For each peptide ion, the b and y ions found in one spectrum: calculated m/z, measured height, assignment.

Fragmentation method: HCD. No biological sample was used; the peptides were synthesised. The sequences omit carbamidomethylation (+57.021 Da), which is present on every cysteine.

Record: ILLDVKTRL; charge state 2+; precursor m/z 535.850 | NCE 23
<132.102, 0.120> y1
<227.175, 0.600> b2
<288.203, 0.030> y2
<308.711, 0.070> y5^2
<340.259, 0.080> b3
<366.224, 0.100> y6^2
<389.251, 0.140> y3
<422.766, 1.000> y7^2
<455.286, 0.150> b4
<470.303, 0.220> b8^2
<479.308, 0.860> y8^2
<517.346, 0.230> y4
<554.355, 0.070> b5
<616.414, 0.270> y5
<731.441, 0.560> y6
<844.525, 0.990> y7
<957.609, 0.060> y8

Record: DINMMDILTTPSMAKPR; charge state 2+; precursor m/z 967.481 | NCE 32
<175.119, 0.030> y1
<229.118, 0.200> b2
<272.172, 0.190> y2
<343.161, 0.830> b3
<400.267, 0.070> y3
<471.304, 0.050> y4
<474.202, 0.290> b4
<551.308, 0.010> y10^2
<602.344, 0.030> y5
<605.242, 0.120> b5
<665.363, 0.020> y12^2
<689.376, 0.030> y6
<720.269, 0.240> b6
<730.884, 0.020> y13^2
<786.429, 0.740> y7
<796.404, 0.030> y14^2
<833.353, 0.160> b7
<853.425, 0.050> y15^2
<887.477, 0.430> y8
<946.437, 0.030> b8
<988.524, 1.000> y9
<1101.609, 0.960> y10
<1214.693, 0.370> y11
<1329.719, 0.550> y12
<1460.760, 0.350> y13
<1591.800, 0.080> y14
<1705.843, 0.020> y15

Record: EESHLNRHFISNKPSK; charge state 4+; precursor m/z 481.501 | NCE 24
<331.198, 1.000> y3
<480.941, 0.250> y12^3
<555.638, 1.000> y14^3
<592.964, 0.500> b15^3
<660.367, 0.500> y6

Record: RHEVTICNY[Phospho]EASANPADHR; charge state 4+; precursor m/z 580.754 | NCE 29
<175.119, 0.080> y1
<261.643, 0.080> b4^2
<294.167, 0.080> b2
<298.151, 0.770> y5^2
<312.178, 0.620> y2
<355.172, 0.070> y6^2
<423.210, 0.100> b3
<427.205, 0.270> y3
<434.207, 0.090> y8^2
<448.724, 0.090> b7^2
<498.242, 0.080> y4
<522.278, 0.340> b4
<528.868, 0.270> y13^3
<534.247, 0.080> y10^2
<595.295, 1.000> y5
<623.326, 0.590> b5
<627.260, 0.250> b9^2
<655.762, 0.130> y11^2
<691.782, 0.260> b10^2
<709.338, 0.250> y6
<712.783, 0.280> y12^2
<727.300, 0.130> b11^2
<736.410, 0.740> b6
<780.375, 0.100> y7
<792.798, 0.390> y13^2
<849.341, 0.120> y14^2
<863.356, 0.080> b14^2
<867.407, 0.110> y8
<1010.484, 0.070> b8

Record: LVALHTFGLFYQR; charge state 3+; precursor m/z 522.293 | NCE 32
<175.119, 0.183> y1
<213.160, 0.419> b2
<233.624, 0.032> y3^2
<284.197, 0.054> b3
<303.178, 0.204> y2
<307.158, 0.086> y4^2
<466.241, 0.581> y3
<534.340, 0.043> b5
<584.799, 1.000> y9^2
<613.309, 0.656> y4
<635.388, 0.043> b6
<641.341, 0.118> y10^2
<676.859, 0.807> y11^2
<726.393, 0.645> y5
<782.456, 0.032> b7
<783.415, 0.656> y6
<839.477, 0.194> b8
<930.483, 0.688> y7
<952.561, 0.086> b9
<1031.531, 0.893> y8
<1168.590, 0.118> y9

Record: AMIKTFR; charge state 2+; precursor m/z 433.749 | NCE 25
<175.119, 0.060> y1
<203.085, 0.480> b2
<276.169, 0.090> y4^2
<316.169, 0.050> b3
<322.187, 0.050> y2
<332.711, 0.540> y5^2
<398.231, 0.410> y6^2
<423.235, 0.570> y3
<545.312, 0.010> b5
<551.330, 1.000> y4
<664.414, 0.930> y5
<795.455, 0.050> y6

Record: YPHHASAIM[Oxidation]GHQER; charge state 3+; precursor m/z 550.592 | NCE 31
<175.119, 0.151> y1
<261.123, 0.061> b2
<285.143, 0.151> y4^2
<304.162, 0.061> y2
<313.654, 0.121> y5^2
<382.677, 0.151> b7^2
<387.172, 0.182> y6^2
<398.182, 0.242> b3
<432.220, 0.212> y3
<439.219, 0.061> b8^2
<443.714, 0.030> y7^2
<479.232, 0.030> y8^2
<512.737, 0.061> b9^2
<522.748, 0.121> y9^2
<558.267, 0.515> y10^2
<569.279, 0.121> y4
<626.300, 0.575> y5
<626.796, 1.000> y11^2
<695.326, 0.303> y12^2
<738.328, 0.061> b13^2
<743.852, 0.061> y13^2
<764.347, 0.212> b7
<773.336, 0.303> y6
<877.432, 0.091> b8
<1044.489, 0.061> y9
<1115.526, 0.030> y10

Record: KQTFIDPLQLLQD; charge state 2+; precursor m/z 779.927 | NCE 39
<134.045, 0.217> y1
<257.161, 0.157> b2
<262.103, 0.518> y2
<358.208, 0.108> b3
<367.198, 0.060> b6^2
<375.187, 0.108> y3
<415.724, 0.325> b7^2
<472.266, 0.048> b8^2
<505.277, 0.133> b4
<536.295, 0.036> b9^2
<592.837, 0.024> b10^2
<616.330, 0.012> y5
<618.361, 0.301> b5
<729.414, 0.012> y6
<733.388, 1.000> b6
<826.467, 0.012> y7
<830.441, 0.181> b7
<943.525, 0.410> b8
<1054.578, 0.072> y9
<1071.583, 0.337> b9
<1184.667, 0.096> b10
<1297.751, 0.012> b11

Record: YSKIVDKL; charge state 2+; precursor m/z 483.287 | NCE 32
<132.102, 0.330> y1
<251.103, 0.350> b2
<260.197, 0.590> y2
<353.692, 0.010> b6^2
<358.239, 0.420> y6^2
<375.224, 0.560> y3
<379.198, 0.360> b3
<401.755, 0.430> y7^2
<417.740, 0.120> b7^2
<474.292, 1.000> y4
<492.282, 0.570> b4
<587.376, 0.710> y5
<591.350, 0.260> b5
<706.377, 0.300> b6
<715.471, 0.410> y6
<802.503, 0.480> y7
<834.472, 0.080> b7